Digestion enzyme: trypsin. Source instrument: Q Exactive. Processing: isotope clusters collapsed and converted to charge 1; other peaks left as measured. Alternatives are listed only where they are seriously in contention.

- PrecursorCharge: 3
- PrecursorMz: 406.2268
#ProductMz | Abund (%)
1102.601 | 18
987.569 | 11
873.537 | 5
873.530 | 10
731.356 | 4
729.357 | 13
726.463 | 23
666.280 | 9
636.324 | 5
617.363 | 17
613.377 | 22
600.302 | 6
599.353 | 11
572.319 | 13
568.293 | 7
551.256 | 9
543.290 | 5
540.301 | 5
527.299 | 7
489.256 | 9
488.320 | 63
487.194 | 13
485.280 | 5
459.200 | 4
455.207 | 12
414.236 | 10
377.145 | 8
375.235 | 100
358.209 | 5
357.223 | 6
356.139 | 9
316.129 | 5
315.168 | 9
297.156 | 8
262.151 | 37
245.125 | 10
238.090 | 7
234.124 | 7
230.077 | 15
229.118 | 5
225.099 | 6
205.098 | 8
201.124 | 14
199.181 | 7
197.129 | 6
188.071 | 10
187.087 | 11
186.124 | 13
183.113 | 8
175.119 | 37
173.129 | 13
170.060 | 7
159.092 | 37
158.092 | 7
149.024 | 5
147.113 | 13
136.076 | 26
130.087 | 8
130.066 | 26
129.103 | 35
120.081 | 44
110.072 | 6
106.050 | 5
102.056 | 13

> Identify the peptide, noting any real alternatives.
- GKEVWEIISR (99%)

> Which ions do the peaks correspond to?
102.056 → imm E
158.092 → y1-NH3
159.092 → imm W
173.129 → internal IS-CO
175.119 → y1
183.113 → internal IS-H2O
186.124 → b2
201.124 → internal IS
229.118 → internal EV
245.125 → y2-NH3
262.151 → y2
297.156 → b3-H2O
315.168 → b3
316.129 → internal WE
357.223 → y3-H2O
358.209 → y3-NH3
375.235 → y3
414.236 → b4
488.320 → y4
543.290 → internal KEVW
599.353 → y5-H2O
617.363 → y5
729.357 → b6

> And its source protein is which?
NADPH--hemoprotein reductase (Tb11.01.0170, Q384I1), residues 570 to 579; the same sequence is also encoded elsewhere (other genes: 1).